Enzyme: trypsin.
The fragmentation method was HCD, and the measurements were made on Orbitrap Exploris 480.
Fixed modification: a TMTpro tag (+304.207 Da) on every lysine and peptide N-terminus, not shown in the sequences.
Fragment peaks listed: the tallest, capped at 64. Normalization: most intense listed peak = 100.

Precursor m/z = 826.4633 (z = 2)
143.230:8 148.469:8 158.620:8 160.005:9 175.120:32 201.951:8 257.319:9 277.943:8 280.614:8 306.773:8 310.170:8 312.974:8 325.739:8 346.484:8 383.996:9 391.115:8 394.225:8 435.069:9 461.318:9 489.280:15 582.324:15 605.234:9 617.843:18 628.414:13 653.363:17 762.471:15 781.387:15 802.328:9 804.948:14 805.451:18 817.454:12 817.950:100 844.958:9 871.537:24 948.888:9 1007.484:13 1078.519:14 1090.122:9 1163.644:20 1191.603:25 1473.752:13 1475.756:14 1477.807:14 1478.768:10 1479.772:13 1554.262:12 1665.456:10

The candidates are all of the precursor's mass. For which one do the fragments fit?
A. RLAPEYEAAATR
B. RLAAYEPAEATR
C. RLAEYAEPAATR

Final answer: A, RLAPEYEAAATR. Number of matched b and y ions: 13 for A, 7 for B and 8 for C.

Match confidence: 99%
Identified fragments:
175.120,y1
489.280,y5
781.387,y7
1007.484,y9
1078.519,y10
1191.603,y11
461.318,b1
871.537,b5
1163.644,b7
582.324,b7(2+)
617.843,b8(2+)
653.363,b9(2+)
1477.807,b11
628.414,b3-NH3
817.454,p-H2O(2+)
817.950,p-NH3(2+)